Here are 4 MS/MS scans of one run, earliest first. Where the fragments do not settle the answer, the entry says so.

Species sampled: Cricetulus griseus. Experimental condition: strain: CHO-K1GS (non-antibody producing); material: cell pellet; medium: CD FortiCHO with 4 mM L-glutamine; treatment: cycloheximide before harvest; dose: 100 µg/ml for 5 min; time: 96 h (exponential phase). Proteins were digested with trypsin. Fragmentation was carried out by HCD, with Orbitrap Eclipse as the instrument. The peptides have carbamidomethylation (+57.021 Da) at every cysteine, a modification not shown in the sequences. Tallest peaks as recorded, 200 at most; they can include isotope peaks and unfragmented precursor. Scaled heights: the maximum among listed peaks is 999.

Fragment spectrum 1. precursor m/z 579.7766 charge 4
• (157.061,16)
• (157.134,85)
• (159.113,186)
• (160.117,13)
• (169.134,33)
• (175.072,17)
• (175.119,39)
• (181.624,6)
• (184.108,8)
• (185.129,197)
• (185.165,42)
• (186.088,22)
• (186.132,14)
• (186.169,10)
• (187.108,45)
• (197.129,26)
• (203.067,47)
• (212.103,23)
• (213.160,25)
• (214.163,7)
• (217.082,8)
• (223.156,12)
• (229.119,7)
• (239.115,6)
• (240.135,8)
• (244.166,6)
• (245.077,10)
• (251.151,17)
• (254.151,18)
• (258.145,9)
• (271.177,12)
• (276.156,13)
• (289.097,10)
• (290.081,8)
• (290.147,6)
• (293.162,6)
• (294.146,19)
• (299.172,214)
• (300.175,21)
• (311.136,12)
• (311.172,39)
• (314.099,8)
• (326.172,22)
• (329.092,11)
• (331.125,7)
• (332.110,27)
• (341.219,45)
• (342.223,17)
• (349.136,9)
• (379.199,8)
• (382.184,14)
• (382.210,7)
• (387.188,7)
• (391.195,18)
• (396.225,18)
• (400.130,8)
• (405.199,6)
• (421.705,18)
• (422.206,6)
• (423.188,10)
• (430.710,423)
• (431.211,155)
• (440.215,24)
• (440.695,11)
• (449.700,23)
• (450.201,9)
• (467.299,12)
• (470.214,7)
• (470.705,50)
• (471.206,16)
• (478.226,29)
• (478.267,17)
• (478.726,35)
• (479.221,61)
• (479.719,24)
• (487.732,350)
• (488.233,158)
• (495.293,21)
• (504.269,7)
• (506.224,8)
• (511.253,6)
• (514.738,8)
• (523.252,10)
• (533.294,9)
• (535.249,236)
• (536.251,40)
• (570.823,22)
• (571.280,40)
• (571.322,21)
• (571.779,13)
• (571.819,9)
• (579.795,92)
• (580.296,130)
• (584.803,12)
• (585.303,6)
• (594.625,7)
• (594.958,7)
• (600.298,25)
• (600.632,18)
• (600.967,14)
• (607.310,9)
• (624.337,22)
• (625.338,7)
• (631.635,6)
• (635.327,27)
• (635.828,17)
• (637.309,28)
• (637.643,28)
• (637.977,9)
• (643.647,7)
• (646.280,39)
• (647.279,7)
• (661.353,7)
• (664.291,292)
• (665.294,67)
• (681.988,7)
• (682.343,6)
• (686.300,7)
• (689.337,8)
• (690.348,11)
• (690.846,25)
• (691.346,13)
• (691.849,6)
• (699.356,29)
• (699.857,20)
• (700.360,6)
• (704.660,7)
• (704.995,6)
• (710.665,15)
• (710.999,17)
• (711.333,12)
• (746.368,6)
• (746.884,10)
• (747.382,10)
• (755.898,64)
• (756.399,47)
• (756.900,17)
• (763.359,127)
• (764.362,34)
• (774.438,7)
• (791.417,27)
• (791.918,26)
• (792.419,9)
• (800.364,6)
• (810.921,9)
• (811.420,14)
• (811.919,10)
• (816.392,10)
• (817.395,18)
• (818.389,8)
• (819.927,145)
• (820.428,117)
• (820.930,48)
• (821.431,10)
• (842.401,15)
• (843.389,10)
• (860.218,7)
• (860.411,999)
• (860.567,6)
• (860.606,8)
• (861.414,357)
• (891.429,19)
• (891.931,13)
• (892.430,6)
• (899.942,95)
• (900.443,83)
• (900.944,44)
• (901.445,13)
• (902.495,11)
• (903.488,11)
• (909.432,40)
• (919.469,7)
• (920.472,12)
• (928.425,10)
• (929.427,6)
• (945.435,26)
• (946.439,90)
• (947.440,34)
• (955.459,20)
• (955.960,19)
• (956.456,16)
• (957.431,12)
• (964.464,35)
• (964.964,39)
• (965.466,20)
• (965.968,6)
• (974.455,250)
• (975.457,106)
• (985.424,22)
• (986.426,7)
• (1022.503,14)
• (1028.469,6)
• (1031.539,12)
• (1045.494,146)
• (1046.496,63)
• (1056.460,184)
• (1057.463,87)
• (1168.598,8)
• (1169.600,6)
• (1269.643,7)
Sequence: SVSDECGALQTHQELQKEEK (confidence 0.90)
Formula: C94H154N28O38S; Bond coverage: 15 of 19; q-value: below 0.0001; Residues whose order the peaks leave open: S1-V2, S3-D4, Q13-E14, E19-K20
Assigned peaks:
- y2 +EK, 276.16
- y3 +E, 405.20
- y4 +K, 533.29
- y5 +Q, 661.35
- y6 +L, 774.44
- y8 +QE, 1031.54
- y9 +H, 1168.60
- y9++, 584.80
- y10 +T, 1269.64
- y10++, 635.33
- y11++ +Q, 699.36
- y12++ +L, 755.90
- y12+++, 504.27
- y13++ +A, 791.42
- y14++ +G, 819.93
- y15++ +C, 899.94
- y15+++, 600.30
- y16++ +E, 964.46
- y18+++ +SD, 710.67
- b2 +SV, 187.11
- y2-H2O, 258.15
- y3-H2O, 387.19
- y11-H2O++, 690.35
- y11-NH3++, 690.85
- y14-H2O++, 810.92
- y14-NH3++, 811.42
- y15-NH3++, 891.43
- y16-H2O++, 955.46
- a2, 159.11
- a2 isotope, 160.12
- y9++ isotope, 585.30
- y15+++ isotope, 600.63
- y15+++ 2nd isotope, 600.97
- y10++ isotope, 635.83
- y11-NH3++ isotope, 691.35
- y11-NH3++ 2nd isotope, 691.85
- y11++ isotope, 699.86
- y11++ 2nd isotope, 700.36
- y18+++ isotope, 711.00
- y18+++ 2nd isotope, 711.33
- y12++ isotope, 756.40
- y12++ 2nd isotope, 756.90
- y13++ isotope, 791.92
- y13++ 2nd isotope, 792.42
- y14-NH3++ isotope, 811.92
- y14++ isotope, 820.43
- y14++ 2nd isotope, 820.93
- y14++ 3rd isotope, 821.43
- y15-NH3++ isotope, 891.93
- y15-NH3++ 2nd isotope, 892.43
- y15++ isotope, 900.44
- y15++ 2nd isotope, 900.94
- y15++ 3rd isotope, 901.45
- y16-H2O++ isotope, 955.96
- y16-H2O++ 2nd isotope, 956.46
- y16++ isotope, 964.96
- y16++ 2nd isotope, 965.47
- y16++ 3rd isotope, 965.97
- y9 isotope, 1169.60

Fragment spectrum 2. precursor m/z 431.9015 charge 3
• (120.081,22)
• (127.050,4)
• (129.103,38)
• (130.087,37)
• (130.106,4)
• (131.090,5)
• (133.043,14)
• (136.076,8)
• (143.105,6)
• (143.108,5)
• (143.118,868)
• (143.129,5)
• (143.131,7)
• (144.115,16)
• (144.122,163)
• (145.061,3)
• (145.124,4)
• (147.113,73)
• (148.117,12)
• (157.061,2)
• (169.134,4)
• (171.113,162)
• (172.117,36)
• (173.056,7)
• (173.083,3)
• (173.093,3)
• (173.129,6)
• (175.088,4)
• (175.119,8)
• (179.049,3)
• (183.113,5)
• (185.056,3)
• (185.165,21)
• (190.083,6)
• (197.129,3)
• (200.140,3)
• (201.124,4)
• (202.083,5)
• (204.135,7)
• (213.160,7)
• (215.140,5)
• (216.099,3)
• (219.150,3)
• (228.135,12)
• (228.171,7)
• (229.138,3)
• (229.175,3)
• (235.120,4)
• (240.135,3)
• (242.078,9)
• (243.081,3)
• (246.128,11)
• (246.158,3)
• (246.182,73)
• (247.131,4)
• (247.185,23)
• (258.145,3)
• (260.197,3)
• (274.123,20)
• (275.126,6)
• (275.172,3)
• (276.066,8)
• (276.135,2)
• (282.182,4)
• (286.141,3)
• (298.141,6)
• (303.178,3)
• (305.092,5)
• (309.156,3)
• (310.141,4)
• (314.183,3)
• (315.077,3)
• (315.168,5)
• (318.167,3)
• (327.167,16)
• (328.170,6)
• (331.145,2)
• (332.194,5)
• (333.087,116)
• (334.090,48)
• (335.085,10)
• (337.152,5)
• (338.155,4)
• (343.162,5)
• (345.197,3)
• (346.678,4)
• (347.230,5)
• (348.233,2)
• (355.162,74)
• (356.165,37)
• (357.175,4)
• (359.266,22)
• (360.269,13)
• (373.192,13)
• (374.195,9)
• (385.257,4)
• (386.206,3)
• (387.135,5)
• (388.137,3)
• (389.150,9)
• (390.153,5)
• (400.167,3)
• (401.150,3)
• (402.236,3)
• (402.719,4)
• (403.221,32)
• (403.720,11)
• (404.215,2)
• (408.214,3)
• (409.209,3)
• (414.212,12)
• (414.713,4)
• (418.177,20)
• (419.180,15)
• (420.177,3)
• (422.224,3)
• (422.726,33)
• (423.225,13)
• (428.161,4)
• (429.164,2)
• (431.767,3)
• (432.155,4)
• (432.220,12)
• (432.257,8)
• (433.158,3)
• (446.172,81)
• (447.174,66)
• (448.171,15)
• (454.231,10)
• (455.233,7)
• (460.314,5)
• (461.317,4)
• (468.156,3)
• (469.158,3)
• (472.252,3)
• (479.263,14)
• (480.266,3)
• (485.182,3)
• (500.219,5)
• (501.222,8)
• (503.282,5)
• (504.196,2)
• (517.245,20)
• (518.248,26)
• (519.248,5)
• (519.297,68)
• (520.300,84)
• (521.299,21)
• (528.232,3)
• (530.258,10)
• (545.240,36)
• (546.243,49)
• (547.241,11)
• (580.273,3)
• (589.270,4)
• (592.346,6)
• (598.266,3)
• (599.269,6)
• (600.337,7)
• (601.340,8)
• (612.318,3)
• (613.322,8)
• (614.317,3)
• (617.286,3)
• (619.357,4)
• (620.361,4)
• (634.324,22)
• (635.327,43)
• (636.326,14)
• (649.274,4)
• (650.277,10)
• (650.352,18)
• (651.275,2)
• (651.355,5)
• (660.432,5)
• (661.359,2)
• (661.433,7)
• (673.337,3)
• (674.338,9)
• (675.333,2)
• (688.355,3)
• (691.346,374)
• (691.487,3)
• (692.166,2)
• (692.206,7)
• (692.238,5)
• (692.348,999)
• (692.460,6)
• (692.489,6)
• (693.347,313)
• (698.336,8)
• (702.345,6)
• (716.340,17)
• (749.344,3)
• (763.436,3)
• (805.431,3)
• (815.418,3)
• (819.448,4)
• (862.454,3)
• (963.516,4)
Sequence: MAKEELLFQGK (confidence 0.60)
Assigned peaks:
- y1 +K, 147.11
- y2 +G, 204.14
- y3 +Q, 332.19
- y4 +F, 479.26
- y4++, 240.14
- y5 +L, 592.35
- y8 +EEL, 963.52
- b5, 589.27
- b6 +L, 702.35
- b7 +L, 815.42
- b7++, 408.21
- y1-H2O, 129.10
- y1-NH3, 130.09
- y3-H2O, 314.18
- y3-NH3, 315.17
- b6-NH3++, 343.16
- a2, 175.09
- immonium F, 120.08
- y1-H2O isotope, 130.11
- y1-NH3 isotope, 131.09
- y1 isotope, 148.12
- y4 isotope, 480.27
Likely interfering peptide: GLGDCLVK/2 at m/z 431.23, with b2 171.11, b3 228.14, y2 246.18, y3 359.27, y4 519.30, y5 634.32, y6 691.35

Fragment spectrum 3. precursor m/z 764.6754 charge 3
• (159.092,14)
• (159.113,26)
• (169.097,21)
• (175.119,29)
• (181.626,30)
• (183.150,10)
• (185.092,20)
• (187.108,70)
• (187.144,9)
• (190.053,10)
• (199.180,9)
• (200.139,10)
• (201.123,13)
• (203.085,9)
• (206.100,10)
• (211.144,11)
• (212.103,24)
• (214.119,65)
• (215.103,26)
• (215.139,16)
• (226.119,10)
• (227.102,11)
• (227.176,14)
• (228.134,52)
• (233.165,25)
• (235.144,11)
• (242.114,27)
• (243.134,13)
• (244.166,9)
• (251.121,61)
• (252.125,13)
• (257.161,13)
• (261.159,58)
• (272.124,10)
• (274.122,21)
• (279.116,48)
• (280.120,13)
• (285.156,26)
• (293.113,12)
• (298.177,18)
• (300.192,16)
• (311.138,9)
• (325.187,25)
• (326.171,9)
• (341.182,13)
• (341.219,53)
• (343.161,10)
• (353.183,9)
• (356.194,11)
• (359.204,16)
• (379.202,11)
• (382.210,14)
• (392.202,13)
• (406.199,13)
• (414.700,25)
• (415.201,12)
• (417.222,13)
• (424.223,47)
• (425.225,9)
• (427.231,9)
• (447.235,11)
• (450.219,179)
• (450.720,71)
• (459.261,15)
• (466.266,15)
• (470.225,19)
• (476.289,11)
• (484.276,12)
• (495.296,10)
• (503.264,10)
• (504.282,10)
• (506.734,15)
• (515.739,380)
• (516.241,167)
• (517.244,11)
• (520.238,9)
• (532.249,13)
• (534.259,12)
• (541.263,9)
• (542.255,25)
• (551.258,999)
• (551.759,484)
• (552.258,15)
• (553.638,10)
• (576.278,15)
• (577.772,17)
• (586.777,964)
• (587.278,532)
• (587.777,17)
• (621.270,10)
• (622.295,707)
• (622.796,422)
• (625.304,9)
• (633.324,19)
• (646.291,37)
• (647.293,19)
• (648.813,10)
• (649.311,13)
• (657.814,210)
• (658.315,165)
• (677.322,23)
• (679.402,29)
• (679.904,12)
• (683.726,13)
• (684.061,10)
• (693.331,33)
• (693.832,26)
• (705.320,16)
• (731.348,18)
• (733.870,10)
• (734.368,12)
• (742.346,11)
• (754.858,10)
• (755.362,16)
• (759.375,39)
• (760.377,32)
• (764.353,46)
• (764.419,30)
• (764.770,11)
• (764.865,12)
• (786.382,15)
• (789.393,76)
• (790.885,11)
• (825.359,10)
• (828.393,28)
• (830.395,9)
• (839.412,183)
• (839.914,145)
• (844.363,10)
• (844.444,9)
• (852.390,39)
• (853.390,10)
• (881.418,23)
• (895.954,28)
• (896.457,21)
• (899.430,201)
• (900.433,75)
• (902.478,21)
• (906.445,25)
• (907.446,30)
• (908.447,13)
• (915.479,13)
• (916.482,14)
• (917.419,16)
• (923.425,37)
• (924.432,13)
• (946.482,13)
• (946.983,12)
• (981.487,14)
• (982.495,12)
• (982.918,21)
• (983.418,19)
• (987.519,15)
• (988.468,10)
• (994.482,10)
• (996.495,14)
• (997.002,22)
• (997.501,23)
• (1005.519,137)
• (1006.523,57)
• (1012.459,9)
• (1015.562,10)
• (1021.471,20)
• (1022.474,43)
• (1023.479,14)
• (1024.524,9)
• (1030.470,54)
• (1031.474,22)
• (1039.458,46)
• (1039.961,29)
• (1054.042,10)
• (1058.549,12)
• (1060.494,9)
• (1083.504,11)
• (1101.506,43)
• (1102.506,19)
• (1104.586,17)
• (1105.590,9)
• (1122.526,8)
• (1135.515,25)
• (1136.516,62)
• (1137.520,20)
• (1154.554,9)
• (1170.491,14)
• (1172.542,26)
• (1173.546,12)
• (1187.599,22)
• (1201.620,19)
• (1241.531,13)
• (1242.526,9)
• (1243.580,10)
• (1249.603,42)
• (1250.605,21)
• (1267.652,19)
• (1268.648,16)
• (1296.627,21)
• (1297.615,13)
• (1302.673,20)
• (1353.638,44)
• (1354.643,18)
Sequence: DVLGMQHEEMAQAFEEWNK (confidence 0.90)
Formula: C99H146N26O33S2; Bond coverage: 11 of 18; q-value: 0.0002; Residues whose order the peaks leave open: D1-V2, G4-E9, N18-K19
Assigned peaks:
- y2 +NK, 261.16
- y3 +W, 447.24
- y4 +E, 576.28
- y5 +E, 705.32
- y6 +F, 852.39
- y7 +A, 923.43
- y9 +AQ, 1122.53
- y16++, 982.92
- b2 +DV, 215.10
- b9, 1039.46
- b10 +M, 1170.49
- b11 +A, 1241.53
- b11++, 621.27
- a2, 187.11
- a3, 300.19
- immonium W, 159.09
- y6 isotope, 853.39
- y7 isotope, 924.43
- y16++ isotope, 983.42
- b11 isotope, 1242.53
Likely interfering peptide: MFLNDFLNDQNR/2 at m/z 763.86, with y1 175.12, b2 279.12, b3 392.20, y3 417.22, y4 532.25, y5 646.29, y6 759.38, b7 881.42, y7 906.45, y8 1021.47, y9 1135.52

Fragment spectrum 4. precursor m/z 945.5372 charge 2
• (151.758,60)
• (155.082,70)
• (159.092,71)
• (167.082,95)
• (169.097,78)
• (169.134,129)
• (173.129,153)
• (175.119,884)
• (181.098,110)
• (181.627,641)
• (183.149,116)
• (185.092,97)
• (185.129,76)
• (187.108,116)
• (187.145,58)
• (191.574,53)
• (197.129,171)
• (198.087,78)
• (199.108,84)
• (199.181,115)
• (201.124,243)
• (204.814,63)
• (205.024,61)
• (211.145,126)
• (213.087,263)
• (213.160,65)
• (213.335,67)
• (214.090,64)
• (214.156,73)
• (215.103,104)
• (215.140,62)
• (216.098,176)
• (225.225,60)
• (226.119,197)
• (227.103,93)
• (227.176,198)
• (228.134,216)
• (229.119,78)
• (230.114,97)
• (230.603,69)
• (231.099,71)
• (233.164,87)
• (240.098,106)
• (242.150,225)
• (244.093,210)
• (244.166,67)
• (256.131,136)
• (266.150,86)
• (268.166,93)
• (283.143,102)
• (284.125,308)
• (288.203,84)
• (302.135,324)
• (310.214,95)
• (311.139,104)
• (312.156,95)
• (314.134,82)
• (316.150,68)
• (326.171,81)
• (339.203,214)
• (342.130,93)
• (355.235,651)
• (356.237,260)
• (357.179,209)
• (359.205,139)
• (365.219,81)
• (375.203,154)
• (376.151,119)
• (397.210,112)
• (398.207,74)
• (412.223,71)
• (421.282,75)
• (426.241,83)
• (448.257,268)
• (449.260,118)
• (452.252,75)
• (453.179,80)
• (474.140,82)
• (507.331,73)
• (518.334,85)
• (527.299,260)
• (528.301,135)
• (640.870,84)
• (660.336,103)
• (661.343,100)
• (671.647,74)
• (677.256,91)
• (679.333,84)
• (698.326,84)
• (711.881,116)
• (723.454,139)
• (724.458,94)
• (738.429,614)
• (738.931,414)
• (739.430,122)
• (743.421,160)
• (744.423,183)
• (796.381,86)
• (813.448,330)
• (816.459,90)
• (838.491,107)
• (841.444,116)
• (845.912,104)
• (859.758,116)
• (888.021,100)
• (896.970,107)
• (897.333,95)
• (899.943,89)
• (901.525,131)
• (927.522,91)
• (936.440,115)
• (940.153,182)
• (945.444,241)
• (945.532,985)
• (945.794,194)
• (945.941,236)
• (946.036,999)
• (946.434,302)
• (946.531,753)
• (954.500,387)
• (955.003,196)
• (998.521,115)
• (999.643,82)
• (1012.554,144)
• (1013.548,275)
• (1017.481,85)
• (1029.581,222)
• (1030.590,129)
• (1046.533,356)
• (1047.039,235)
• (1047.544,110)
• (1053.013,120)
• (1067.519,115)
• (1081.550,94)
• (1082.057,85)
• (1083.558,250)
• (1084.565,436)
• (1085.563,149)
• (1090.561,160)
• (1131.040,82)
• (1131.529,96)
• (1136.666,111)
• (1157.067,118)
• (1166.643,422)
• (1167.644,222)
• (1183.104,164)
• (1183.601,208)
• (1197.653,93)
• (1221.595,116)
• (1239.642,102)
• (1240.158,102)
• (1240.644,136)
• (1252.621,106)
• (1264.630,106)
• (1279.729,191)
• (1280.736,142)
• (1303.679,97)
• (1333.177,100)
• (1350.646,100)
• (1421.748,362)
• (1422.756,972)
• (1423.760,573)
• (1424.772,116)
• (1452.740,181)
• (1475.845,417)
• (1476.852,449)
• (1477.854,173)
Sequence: DVSLPVLHQNSLWLLR (confidence 0.99)
Formula: C87H140N24O23; Bond coverage: 10 of 15; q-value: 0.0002; Residues whose order the peaks leave open: P5-V6, N10-L14
Assigned peaks:
- y1 +R, 175.12
- y2 +L, 288.20
- y7, 901.53
- y8 +Q, 1029.58
- y9 +H, 1166.64
- y10 +L, 1279.73
- y12 +PV, 1475.85
- y12++, 738.43
- y14++ +SL, 838.49
- y15++ +V, 888.02
- b2 +DV, 215.10
- b3 +S, 302.14
- y8-NH3, 1012.55
- b3-H2O, 284.13
- b4-H2O, 397.21
- a2, 187.11
- precursor++, 945.53
- LPV internal, 310.21
- immonium W, 159.09
- y12++ isotope, 738.93
- y12++ 2nd isotope, 739.43
- precursor++ isotope, 946.04
- precursor++ 2nd isotope, 946.53
- y8 isotope, 1030.59
- y9 isotope, 1167.64
- y10 isotope, 1280.74
- y12 isotope, 1476.85
- y12 2nd isotope, 1477.85
Likely interfering peptide: LIQIPQLPENPPNFLR/2 at m/z 945.04, with b2 227.18, b3 355.24, y6 743.42, y9 1083.56, y12 1421.75